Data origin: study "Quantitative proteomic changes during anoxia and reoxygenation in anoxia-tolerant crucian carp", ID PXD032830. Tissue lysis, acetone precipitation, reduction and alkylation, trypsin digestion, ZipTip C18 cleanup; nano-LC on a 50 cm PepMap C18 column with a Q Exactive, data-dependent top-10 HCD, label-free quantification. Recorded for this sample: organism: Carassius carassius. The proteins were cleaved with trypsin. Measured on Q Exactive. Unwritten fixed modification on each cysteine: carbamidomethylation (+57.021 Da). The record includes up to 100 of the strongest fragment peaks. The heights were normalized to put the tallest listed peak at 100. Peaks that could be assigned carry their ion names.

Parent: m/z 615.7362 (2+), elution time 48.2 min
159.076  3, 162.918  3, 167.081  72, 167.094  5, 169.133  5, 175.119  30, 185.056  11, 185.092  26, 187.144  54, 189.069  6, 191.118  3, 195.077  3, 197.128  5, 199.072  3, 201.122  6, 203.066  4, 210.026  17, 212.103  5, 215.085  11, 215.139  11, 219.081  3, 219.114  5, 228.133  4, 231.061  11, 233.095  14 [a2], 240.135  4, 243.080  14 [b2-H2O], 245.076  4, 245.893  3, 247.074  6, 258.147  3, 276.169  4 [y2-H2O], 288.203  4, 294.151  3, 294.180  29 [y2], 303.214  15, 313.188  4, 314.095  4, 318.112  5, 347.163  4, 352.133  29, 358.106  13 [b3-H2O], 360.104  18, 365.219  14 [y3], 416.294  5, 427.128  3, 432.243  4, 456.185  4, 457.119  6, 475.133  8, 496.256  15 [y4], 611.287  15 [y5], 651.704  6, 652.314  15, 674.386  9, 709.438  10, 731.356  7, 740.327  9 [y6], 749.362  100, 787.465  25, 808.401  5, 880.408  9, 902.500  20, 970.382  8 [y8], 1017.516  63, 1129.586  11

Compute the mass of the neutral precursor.
With 1.00728 as the proton mass, (m/z − 1.00728) × 2 = 1229.458 Da.

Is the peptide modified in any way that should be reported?
None.

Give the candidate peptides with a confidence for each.
EMDDEDMAFK (prob. 99%)
Probable second peptide in the scan: TIDDLEEKLR (2+, m/z 616.33): y1 175.119, b2 215.139, y2 288.203, y5 674.386, y6 787.465, y7 902.500, y8 1017.516